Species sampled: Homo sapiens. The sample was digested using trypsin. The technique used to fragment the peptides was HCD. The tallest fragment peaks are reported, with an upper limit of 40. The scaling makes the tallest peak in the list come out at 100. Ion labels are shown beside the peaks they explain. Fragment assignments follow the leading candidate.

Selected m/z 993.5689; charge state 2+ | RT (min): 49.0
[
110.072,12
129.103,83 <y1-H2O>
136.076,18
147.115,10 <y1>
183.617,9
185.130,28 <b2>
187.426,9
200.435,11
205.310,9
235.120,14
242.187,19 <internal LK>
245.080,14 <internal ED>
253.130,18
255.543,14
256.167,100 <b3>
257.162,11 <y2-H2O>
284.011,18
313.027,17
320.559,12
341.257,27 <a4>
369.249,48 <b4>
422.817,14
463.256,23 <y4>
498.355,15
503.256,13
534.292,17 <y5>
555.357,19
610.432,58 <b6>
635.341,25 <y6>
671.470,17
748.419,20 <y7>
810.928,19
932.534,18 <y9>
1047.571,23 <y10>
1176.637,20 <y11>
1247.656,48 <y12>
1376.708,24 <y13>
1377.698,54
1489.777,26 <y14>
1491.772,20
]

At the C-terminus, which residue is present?
That is lysine (K).

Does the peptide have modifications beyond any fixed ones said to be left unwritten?
No.

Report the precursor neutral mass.
That works out to 1985.123 Da: (m/z − 1.00728) × 2.

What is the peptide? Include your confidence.
1. LAALKLEAEDIALTATSQK (confident, 99%)

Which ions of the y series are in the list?
y1, y4, y5, y6, y7, y9, y10, y11, y12, y13 and y14.